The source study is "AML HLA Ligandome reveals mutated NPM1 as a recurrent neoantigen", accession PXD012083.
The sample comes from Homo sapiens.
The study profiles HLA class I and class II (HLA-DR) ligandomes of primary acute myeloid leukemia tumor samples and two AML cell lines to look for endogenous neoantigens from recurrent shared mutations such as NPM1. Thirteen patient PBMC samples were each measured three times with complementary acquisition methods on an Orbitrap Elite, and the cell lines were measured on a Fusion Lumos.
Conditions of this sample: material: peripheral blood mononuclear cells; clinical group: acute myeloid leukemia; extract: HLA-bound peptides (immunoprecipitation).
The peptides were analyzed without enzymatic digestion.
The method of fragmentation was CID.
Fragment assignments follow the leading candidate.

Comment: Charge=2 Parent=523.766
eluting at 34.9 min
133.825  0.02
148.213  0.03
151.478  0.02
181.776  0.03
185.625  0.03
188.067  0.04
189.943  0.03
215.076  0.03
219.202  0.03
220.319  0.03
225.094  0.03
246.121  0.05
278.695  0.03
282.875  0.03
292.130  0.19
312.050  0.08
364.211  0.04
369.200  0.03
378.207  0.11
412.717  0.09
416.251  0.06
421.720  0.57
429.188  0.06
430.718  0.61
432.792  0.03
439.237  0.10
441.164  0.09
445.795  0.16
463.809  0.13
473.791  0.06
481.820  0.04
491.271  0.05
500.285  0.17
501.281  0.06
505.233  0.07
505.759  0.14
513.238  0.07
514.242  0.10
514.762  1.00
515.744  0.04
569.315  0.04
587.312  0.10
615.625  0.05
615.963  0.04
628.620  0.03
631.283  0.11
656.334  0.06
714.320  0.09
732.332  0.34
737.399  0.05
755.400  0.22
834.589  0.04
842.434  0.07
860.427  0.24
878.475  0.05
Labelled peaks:
ion	m/z
y2	292.130
y3	429.188
y5	631.283
y6	732.332
y7	860.427
y7²⁺	430.718
b4	416.251
b7	755.400
b7²⁺	378.207
b8	842.434
b8²⁺	421.720
y6-H2O	714.320
b7-H2O	737.399
b7-H2O²⁺	369.200
b8-H2O²⁺	412.717
precursor-H2O²⁺	514.762
Candidate peptides:
#1 SVKTTTHSW | 99%
Elemental formula: C46H71N13O15
Theoretical neutral mass: 1045.5193 Da
Explained intensity: 63%
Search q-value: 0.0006
From protein: Forkhead box protein O1 (FOXO1, Q12778)